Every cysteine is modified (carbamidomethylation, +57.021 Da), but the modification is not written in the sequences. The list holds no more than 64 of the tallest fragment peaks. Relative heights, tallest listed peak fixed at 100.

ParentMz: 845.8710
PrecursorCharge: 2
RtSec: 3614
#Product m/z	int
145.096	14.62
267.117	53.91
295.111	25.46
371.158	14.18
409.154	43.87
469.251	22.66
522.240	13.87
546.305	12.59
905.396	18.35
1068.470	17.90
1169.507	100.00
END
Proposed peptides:
- M(ox)FNITYEDDDRQK (99%)
Error: -1.8 ppm | Matched intensity: 85% | Backbone bonds with an ion: 6 of 12 | Organism: Chlamydomonas reinhardtii
Labelled peaks:
- 546.31: y4
- 905.40: y7
- 1068.47: y8
- 1169.51: y9
- 295.11: b2
- 409.15: b3
- 522.24: b4
- 267.12: a2

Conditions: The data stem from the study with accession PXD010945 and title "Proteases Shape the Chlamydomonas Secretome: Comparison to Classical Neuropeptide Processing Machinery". Species: Chlamydomonas reinhardtii. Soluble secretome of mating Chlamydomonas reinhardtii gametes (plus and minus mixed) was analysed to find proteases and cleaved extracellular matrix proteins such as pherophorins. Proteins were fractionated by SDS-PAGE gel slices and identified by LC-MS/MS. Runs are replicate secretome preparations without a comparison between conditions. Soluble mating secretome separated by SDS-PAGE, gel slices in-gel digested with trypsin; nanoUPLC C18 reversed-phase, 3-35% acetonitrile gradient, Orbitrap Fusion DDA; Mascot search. Sample conditions: material: soluble secretome of mating gametes; extract: SDS-PAGE gel slice, tryptic digest. Enzyme used for proteolysis: trypsin. What were the spectra measured on? Orbitrap Fusion.